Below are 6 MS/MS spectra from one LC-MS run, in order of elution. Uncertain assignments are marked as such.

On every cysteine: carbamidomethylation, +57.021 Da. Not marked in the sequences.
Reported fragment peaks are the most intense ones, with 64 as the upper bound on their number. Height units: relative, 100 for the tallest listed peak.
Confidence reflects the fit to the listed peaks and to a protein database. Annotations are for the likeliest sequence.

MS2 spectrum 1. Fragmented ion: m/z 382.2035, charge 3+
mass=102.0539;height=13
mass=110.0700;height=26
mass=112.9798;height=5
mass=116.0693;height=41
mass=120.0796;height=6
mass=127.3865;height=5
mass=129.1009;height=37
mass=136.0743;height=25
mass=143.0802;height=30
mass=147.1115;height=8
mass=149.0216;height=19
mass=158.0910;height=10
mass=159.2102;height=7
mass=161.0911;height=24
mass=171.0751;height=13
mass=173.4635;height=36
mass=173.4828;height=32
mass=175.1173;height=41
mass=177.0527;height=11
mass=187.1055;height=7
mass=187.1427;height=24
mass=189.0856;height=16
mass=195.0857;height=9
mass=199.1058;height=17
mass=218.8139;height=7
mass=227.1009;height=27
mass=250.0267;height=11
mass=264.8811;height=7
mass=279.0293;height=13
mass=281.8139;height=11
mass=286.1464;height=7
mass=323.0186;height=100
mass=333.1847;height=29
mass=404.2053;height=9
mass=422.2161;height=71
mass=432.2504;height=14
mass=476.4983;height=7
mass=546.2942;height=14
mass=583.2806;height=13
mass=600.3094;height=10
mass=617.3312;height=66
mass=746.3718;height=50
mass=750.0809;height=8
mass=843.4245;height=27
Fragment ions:
mz,ion
175.1173,y1
432.2504,y3
546.2942,y4
617.3312,y5
746.3718,y6
843.4245,y7
422.2161,y7^2+
281.8139,y7^3+
189.0856,b2
158.0910,y1-NH3
286.1464,y2-H2O
600.3094,y5-NH3
171.0751,b2-H2O
161.0911,a2
102.0539,imm E
Peptide: STLPEANKER
Confidence: 99%
Also possible: nothing close
Precursor mass error: +0.2 ppm

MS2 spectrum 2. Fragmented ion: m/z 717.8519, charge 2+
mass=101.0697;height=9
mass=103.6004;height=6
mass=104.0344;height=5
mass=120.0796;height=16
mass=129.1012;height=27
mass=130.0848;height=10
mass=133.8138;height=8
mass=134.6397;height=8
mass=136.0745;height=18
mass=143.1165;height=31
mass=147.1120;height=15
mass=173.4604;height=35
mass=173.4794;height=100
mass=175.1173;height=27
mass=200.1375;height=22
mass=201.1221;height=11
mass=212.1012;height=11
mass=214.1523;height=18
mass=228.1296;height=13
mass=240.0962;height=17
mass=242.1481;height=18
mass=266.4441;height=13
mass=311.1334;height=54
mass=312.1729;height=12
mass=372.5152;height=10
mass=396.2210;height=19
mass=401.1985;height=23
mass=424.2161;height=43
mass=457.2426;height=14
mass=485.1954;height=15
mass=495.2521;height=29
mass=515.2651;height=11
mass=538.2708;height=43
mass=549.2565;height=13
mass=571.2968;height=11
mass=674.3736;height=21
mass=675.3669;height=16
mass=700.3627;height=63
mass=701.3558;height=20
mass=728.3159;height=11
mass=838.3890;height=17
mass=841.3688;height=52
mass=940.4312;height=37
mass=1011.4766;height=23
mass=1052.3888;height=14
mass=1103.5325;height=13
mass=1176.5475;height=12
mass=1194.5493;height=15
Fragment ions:
mz,ion
175.1173,y1
312.1729,y2
538.2708,y4
841.3688,y7
940.4312,y8
1011.4766,y9
240.0962,b2
311.1334,b3
424.2161,b4
495.2521,b5
212.1012,a2
396.2210,a4
101.0697,imm Q
Peptide: [Gln->pyro-Glu]-QQALAVSTDPEHR
Confidence: 99%
Also possible: nothing close
Precursor mass error: -0.5 ppm

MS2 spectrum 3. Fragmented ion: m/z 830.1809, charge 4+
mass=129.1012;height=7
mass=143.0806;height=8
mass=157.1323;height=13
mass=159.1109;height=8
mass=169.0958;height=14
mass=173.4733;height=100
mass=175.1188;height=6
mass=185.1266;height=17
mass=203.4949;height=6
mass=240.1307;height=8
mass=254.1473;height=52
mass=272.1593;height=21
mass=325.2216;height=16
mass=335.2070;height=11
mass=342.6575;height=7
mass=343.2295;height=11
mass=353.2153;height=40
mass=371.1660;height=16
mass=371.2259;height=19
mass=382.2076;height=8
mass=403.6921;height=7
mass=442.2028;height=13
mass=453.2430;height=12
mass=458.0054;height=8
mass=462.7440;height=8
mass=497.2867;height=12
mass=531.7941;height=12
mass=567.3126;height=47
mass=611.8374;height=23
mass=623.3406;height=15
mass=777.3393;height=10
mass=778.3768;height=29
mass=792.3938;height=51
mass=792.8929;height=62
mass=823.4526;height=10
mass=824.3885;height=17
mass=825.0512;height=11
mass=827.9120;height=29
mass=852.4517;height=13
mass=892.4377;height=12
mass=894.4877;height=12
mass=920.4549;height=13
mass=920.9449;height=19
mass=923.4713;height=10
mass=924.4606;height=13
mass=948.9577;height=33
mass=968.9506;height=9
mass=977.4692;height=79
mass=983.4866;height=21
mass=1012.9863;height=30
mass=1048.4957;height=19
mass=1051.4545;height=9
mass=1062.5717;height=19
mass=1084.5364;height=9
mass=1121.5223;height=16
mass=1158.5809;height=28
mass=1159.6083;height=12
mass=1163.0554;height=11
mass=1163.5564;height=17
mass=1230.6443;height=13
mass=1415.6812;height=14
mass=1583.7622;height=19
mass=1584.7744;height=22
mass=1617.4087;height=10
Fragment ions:
mz,ion
1158.5809,y10
1415.6812,y13
1583.7622,y15
792.3938,y15^2+
827.9120,y16^2+
920.4549,y19^2+
948.9577,y20^2+
977.4692,y21^2+
1012.9863,y22^2+
1048.4957,y23^2+
1163.0554,y26^2+
185.1266,b2
272.1593,b3
371.2259,b4
823.4526,b10
894.4877,b11
129.1012,y1-H2O
968.9506,y21-NH3^2+
254.1473,b3-H2O
353.2153,b4-H2O
1062.5717,b13-H2O
157.1323,a2
343.2295,a4
143.0806,int(AA)
169.0958,int(PA)
240.1307,int(AAP)
453.2430,int(PAGGAV)
792.8929,y15^2+ iso1
1163.5564,y26^2+ iso1
1584.7744,y15 iso1
Peptide: LASVPAGGAVAVSAAAAGGGGAAPAGEAPAAEEKKEEK
Confidence: 90%
Also possible: nothing close
Precursor mass error: +1.4 ppm

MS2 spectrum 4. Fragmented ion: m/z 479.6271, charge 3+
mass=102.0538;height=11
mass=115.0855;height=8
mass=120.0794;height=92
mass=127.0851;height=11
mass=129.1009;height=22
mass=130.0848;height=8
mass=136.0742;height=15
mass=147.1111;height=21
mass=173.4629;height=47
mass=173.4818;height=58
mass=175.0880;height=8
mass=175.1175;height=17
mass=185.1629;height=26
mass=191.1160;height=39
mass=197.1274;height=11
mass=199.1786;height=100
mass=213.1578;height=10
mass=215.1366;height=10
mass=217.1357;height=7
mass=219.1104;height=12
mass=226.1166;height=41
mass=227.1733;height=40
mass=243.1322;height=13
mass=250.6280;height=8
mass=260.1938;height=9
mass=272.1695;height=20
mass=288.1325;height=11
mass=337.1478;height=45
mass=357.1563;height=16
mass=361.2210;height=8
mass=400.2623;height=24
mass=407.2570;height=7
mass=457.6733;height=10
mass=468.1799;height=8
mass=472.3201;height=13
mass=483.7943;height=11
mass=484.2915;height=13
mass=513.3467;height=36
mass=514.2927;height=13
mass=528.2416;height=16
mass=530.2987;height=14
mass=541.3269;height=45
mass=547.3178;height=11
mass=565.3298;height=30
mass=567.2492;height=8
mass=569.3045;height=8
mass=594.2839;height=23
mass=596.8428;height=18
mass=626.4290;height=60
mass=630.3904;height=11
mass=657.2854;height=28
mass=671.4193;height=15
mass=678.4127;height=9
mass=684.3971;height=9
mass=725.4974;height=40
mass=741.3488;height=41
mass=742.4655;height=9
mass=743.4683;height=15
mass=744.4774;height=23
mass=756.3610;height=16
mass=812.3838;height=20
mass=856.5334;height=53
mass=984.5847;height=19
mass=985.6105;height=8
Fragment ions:
mz,ion
175.1175,y1
272.1695,y2
400.2623,y3
513.3467,y4
626.4290,y5
725.4974,y6
856.5334,y7
984.5847,y8
541.3269,y9^2+
361.2210,y9^3+
227.1733,b2
484.2915,y8-NH3^2+
596.8428,y10-H2O^2+
199.1786,a2
357.1563,int(PQM)
569.3045,int(PQMVI)
102.0538,imm E
Peptide: LLEPQMVIIKPR
Confidence: 99%
Also possible: nothing close
Precursor mass error: +0.7 ppm

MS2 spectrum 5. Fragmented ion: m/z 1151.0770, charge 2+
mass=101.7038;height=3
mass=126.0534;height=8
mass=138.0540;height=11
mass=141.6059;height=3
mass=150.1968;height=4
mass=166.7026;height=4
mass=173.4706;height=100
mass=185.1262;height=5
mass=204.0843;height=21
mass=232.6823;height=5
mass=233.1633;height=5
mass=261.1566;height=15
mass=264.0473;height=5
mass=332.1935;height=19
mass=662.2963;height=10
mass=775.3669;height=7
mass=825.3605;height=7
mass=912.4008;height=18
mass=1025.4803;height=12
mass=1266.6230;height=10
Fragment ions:
mz,ion
662.2963,y6
825.3605,y7
912.4008,y8
1025.4803,y9
1266.6230,y11
261.1566,b2
332.1935,b3
233.1633,a2
Peptide: FLAITTDCLQLLSYGNQESK
Confidence: 90%
Also possible: nothing close
Precursor mass error: +1.6 ppm

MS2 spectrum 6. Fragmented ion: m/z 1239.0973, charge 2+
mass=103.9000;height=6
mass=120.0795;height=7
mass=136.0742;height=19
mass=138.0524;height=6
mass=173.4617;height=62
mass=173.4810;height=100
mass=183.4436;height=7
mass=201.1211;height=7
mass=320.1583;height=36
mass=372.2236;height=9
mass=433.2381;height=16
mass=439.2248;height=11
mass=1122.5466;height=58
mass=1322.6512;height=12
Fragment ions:
mz,ion
439.2248,y3
1122.5466,y10
1322.6512,y12
320.1583,b3
433.2381,b4
201.1211,int(SI)
120.0795,imm F
136.0742,imm Y
Peptide: GVYIVGSCGFDSIPADMGVIYTR
Confidence: 60%
Also possible: nothing close

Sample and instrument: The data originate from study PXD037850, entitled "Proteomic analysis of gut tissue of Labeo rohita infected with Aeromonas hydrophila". Organism(s): Labeo rohita. SDS lysis, FASP trypsin digestion, C18 tip cleanup; 1 ug peptides on Easy-nLC 1200 with Orbitrap Fusion, 120 min gradient, DDA, label-free quantification. Sample conditions: material: intestine tissue; treatment: vehicle (PBS injection); time: 48 hours post infection. Proteins were cut into peptides with trypsin. For these measurements the instrument was Orbitrap Fusion and fragmentation was done by HCD.